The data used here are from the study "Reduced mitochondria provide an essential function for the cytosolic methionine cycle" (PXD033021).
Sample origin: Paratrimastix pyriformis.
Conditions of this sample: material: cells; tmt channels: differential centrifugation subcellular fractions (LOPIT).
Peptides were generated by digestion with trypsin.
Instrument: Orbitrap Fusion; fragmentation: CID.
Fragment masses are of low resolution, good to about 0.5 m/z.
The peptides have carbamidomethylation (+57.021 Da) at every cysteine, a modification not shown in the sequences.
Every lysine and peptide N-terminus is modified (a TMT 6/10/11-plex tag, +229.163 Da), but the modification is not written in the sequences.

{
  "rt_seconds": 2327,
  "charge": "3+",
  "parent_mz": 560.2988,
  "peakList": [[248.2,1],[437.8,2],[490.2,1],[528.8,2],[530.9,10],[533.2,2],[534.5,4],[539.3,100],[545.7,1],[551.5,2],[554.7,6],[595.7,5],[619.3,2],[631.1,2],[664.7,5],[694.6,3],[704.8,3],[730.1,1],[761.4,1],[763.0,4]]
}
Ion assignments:
| m/z | ion |
|---|---|
| 619.3 | y5 |
| 530.9 | b6++ |
| 595.7 | b7++ +E |
| 704.8 | b9++ +AM(+15.99) |
| 554.7 | precursor-H2O+++ |
Candidate: KGTEADEAM(+15.99)PR
Estimated probability: 90%
Molecular formula: C64[13C]8H121N17[15N]2O24S | Theoretical neutral mass: 1677.8762 Da | Mass error: -0.9 ppm | Matched intensity: 16% | Backbone bonds with an ion: 3 of 10 | Source protein: RNA-binding protein 28 (PAPYR_408, A0ABQ8UX37) | Protein positions: 512-522 | Stretches of unproven order: K1-D6, A8-M9, P10-R11